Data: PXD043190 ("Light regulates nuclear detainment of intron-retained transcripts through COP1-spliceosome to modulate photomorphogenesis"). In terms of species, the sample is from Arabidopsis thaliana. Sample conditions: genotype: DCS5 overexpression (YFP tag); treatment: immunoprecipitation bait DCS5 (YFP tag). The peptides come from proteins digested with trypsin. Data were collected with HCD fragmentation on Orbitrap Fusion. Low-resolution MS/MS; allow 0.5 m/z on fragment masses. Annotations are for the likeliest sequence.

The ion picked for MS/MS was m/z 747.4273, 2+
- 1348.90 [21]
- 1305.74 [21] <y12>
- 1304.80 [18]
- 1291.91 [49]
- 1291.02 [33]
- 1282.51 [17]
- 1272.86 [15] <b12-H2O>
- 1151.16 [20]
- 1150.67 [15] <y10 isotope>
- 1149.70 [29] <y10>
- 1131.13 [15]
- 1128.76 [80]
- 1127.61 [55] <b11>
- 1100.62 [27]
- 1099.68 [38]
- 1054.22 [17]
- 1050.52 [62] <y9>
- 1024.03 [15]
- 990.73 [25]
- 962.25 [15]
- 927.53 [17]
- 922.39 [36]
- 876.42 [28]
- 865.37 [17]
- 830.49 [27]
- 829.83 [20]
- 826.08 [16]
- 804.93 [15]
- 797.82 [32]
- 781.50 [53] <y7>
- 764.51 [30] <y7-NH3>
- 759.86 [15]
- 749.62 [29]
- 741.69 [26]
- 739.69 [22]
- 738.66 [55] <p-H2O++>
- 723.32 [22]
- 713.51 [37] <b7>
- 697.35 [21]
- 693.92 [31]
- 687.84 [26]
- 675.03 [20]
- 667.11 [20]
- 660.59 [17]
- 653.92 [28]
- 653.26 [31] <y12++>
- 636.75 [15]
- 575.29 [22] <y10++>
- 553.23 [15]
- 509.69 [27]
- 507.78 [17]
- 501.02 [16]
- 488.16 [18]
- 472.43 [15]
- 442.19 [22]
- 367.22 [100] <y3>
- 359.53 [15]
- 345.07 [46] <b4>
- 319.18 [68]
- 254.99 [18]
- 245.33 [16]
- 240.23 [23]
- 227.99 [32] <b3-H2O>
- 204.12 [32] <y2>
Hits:
1) TSGVVLRPGFIYGK: 0.99
Precursor error: -0.1 ppm
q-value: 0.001
Precursor neutral mass: 1492.840 Da